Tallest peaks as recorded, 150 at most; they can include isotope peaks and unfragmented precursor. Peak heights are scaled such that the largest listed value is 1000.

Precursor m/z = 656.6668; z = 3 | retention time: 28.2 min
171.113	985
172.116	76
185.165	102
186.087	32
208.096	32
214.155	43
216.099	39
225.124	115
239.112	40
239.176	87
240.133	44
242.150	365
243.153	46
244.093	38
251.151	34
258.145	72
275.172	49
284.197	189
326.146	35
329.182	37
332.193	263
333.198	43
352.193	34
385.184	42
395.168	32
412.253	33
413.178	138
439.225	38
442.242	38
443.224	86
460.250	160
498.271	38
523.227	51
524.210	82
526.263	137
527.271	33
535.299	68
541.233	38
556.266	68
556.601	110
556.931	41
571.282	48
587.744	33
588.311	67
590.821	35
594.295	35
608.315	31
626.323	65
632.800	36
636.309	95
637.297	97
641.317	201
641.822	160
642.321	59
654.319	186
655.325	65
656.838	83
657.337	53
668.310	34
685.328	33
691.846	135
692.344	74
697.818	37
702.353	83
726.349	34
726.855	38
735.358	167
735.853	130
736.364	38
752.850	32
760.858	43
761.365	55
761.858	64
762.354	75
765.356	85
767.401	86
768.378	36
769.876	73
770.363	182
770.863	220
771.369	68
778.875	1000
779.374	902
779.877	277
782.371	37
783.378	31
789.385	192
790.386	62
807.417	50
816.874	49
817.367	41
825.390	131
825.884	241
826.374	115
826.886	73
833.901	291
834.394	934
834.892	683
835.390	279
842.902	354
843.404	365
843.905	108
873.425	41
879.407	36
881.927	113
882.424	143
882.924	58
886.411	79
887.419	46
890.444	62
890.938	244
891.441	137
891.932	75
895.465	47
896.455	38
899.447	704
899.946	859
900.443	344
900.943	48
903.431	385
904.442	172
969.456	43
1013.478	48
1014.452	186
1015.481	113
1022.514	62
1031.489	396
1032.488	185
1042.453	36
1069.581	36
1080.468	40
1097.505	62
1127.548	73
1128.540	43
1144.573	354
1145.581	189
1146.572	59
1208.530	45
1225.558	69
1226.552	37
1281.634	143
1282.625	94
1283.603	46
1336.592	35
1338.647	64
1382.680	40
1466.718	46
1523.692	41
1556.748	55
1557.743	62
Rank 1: AVLQSSTHLQNSNQQGQK
Confidence in the match: 99%
Theoretical neutral mass: 1966.9821 Da; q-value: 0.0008; Protein match: Uncharacterized protein (RvY_08490-2, A0A1D1VF63); Species: Ramazzottius varieornatus; Residues the ladder does not order: A1-V2, Q17-K18
Labelled peaks:
171.113	b2
172.116	b2 M+1
186.087	QG internal
214.155	LQ-CO internal
216.099	QS internal
239.112	TH internal
242.150	LQ internal
243.153	LQ internal M+1
251.151	HL internal
258.145	y2-NH3
275.172	y2
284.197	b3
326.146	STH internal
329.182	LQS internal
332.193	y3
333.198	y3 M+1
412.253	b4
413.178	SSTH internal
442.242	y4-H2O
443.224	y4-NH3
460.250	y4
571.282	y5-NH3
588.311	y5
632.800	y11-NH3^2
641.317	y11^2
641.822	y11^2 M+1
642.321	y11^2 M+2
685.328	y6-NH3
691.846	y12^2
692.344	y12^2 M+1
702.353	y6
726.349	y13-H2O^2
726.855	y13-H2O^2 M+1
735.358	y13^2
735.853	y13^2 M+1
769.876	y14-H2O^2
770.363	y14-NH3^2
770.863	y14-NH3^2 M+1
771.369	y14-NH3^2 M+2
778.875	y14^2
779.374	y14^2 M+1
779.877	y14^2 M+2
789.385	y7
790.386	y7 M+1
833.901	y15-H2O^2
834.394	y15-NH3^2
834.892	y15-NH3^2 M+1
835.390	y15-NH3^2 M+2
842.902	y15^2
843.404	y15^2 M+1
843.905	y15^2 M+2
890.444	y16-H2O^2
890.938	y16-NH3^2
891.441	y16-NH3^2 M+1
899.447	y16^2
899.946	y16^2 M+1
900.443	y16^2 M+2
900.943	y16^2 M+3
903.431	y8
904.442	y8 M+1
1013.478	y9-H2O
1014.452	y9-NH3
1031.489	y9
1032.488	y9 M+1
1127.548	y10-NH3
1144.573	y10
1145.581	y10 M+1
1281.634	y11
1382.680	y12
1556.748	y14
1557.743	y14 M+1

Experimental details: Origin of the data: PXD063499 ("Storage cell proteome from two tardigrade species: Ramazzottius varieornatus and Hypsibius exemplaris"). Species listed for the study: Ramazzottius varieornatus and Hypsibius exemplaris. Conditions of this sample: material: storage cells; treatment: starved 48 h. The digesting enzyme was trypsin. MS2 spectra: HCD, acquired on Orbitrap Exploris 480.